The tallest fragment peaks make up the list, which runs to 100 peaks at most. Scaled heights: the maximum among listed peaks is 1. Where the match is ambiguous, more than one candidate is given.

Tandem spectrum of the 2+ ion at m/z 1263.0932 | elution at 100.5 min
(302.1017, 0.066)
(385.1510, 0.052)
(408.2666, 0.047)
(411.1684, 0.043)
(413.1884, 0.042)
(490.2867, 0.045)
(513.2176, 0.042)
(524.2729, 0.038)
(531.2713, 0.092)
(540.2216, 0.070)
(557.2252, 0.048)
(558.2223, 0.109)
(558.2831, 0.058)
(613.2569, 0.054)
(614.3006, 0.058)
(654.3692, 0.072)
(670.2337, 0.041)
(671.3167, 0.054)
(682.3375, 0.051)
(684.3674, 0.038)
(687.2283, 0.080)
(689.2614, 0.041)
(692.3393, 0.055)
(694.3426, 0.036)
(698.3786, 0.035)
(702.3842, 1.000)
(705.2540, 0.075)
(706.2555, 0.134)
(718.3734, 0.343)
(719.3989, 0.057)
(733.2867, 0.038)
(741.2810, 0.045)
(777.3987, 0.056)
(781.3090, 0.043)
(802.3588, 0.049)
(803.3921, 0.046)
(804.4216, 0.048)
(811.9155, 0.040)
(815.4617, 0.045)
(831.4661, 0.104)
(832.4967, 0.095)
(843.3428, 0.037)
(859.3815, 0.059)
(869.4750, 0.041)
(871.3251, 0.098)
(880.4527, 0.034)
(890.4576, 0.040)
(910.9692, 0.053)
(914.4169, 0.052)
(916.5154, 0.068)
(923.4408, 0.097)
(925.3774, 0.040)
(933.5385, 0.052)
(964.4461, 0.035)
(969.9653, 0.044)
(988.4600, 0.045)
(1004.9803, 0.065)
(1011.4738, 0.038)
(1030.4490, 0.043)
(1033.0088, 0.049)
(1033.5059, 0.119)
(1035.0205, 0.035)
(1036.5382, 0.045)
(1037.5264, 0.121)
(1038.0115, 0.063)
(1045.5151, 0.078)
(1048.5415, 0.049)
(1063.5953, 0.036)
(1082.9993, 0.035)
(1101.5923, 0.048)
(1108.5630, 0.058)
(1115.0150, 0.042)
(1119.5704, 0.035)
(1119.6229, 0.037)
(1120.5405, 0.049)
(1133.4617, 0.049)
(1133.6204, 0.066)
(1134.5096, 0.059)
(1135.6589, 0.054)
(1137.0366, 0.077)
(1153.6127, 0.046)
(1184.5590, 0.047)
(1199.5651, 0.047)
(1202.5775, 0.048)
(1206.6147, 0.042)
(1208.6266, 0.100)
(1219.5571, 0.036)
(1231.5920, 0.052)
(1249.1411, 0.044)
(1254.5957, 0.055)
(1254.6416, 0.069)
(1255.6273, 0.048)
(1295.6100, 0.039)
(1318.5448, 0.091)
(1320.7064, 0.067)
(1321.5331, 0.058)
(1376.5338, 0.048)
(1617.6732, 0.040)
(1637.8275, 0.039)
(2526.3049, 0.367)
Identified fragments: 702.38 is y_6, 815.46 is y_7, 916.52 is y_8, 1063.60 is y_9, 910.97 is y_17^2, 1033.01 is y_19^2, 558.22 is b_5, 705.25 is b_6, 1133.46 is b_10, 1318.54 is b_12, 684.37 is y_6-H2O, 871.33 is b_8-H2O, 1254.60 is prec-NH3^2, 1033.51 is y_19^2 13C
Assignment: (pyro)-QFDSPM(ox)PSPFQGGSFTLPLDVMK
Confidence: 0.90
Close rivals: none
Elemental formula: C115H169N25O35S2; Mass error: +2.5 ppm; Intensity explained: 27%; Cleavages seen: 9 of 22; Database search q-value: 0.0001; Observed mass: 2524.172 Da; Order not fixed by the main ion series: Q1-S4, P7-F10, Q11-G12, G13-S14, P18-K23

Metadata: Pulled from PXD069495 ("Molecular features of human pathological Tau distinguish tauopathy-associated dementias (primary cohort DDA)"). This sample is of Homo sapiens origin. Recorded for this sample: material: cerebral cortex; clinical group: chronic traumatic encephalopathy; extract: sarkosyl-insoluble fraction. Peptides were generated by digestion with trypsin. Measurements were performed with timsTOF Pro as the instrument.